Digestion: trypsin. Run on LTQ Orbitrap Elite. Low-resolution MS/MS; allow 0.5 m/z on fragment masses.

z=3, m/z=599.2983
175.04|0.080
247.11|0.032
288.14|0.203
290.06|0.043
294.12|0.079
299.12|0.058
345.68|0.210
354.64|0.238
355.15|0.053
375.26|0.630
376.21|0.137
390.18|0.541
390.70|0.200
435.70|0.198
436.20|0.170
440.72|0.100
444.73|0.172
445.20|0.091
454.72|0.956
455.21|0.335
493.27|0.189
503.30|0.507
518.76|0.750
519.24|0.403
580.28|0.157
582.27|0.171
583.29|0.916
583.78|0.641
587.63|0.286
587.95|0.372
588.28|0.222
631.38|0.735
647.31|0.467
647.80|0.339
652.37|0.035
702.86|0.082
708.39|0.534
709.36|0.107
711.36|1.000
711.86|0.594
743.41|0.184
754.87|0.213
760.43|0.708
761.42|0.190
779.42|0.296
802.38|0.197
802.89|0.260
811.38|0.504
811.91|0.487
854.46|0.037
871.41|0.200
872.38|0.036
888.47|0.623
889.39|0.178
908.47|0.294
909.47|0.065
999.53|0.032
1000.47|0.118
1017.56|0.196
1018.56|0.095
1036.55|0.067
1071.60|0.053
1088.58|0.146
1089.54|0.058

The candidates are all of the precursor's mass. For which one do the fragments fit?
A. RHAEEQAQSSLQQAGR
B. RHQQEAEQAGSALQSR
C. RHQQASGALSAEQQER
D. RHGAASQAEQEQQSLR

D, RHGAASQAEQEQQSLR. Totals of matched b and y ions: 6 for A, 8 for B, 10 for C and 28 for D.

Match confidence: high, 99%
Fragment ions: b13^2 = 711.36, b9^2 = 454.72, b11^2 = 583.29, b10^2 = 518.76, y5 = 631.38, y6 = 760.43, y3 = 375.26, y7 = 888.47, b8^2 = 390.18, b7 = 708.39, y4 = 503.30, b15^2 = 811.38, b12^2 = 647.31, b8 = 779.42, b9 = 908.47, b7^2 = 354.64, b14^2 = 754.87, y2 = 288.14, y7-NH3 = 871.41, b15-H2O^2 = 802.38, y8 = 1017.56, b5 = 493.27, y7 M+1 = 889.39, y7^2 = 444.73, b6 = 580.28, y9 = 1088.58, y3 M+1 = 376.21, y8-NH3 = 1000.47, b7 M+1 = 709.36, y8 M+1 = 1018.56, y1 = 175.04, b2 = 294.12, b10 = 1036.55, b9 M+1 = 909.47, y9 M+1 = 1089.54, y9-NH3 = 1071.60, y7-NH3 M+1 = 872.38, y11^2 = 652.37, y8-H2O = 999.53, b5^2 = 247.11